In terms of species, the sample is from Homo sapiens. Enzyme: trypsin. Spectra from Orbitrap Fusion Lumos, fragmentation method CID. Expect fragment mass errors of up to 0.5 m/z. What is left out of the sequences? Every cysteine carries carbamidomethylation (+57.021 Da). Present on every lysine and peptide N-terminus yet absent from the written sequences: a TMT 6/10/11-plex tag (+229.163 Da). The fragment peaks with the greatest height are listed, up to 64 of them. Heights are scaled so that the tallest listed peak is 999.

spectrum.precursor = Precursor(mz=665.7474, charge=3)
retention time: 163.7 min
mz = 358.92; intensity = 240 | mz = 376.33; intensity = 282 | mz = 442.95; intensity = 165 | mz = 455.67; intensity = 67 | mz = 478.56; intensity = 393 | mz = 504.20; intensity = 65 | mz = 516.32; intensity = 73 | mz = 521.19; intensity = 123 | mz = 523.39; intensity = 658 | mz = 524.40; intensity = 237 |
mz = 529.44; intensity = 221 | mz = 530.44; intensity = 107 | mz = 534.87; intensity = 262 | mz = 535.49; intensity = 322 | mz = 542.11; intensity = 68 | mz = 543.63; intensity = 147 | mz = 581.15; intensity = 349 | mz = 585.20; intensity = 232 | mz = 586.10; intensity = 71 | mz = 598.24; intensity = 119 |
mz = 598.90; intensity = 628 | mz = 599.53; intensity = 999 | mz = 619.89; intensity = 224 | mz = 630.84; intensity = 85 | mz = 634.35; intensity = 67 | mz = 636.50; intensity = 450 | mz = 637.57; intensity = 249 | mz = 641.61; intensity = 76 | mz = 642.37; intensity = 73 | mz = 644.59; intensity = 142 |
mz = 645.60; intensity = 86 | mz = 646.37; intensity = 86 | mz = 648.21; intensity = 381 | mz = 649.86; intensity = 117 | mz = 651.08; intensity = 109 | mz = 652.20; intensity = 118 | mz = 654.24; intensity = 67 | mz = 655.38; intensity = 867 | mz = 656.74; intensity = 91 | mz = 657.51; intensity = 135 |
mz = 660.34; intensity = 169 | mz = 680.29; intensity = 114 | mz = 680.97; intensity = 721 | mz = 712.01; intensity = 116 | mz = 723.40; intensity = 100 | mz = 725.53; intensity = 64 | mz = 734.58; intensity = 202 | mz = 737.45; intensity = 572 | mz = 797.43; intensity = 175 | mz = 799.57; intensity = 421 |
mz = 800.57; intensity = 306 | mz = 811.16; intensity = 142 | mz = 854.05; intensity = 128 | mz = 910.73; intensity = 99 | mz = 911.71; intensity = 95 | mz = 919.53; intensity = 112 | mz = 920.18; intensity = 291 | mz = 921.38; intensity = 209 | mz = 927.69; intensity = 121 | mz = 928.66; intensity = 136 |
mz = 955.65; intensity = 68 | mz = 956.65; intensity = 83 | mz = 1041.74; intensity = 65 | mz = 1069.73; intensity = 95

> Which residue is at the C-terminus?
K (lysine).

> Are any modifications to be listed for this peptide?
No reportable modification.

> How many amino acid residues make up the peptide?
It has 11 residues.

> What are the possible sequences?
1. KEPAALQYIFK - 0.99

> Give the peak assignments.
y2 = 523.39; b7++ = 598.90; b9++ = 737.45; y3 = 636.50; y4 = 799.57; b5++ = 478.56; y1 = 376.33; b6++ = 534.87; y3 M+1 = 637.57; b2++ = 358.92; y2 M+1 = 524.40; b4++ = 442.95; y6++ = 521.19; y5 = 927.69; b5 = 955.65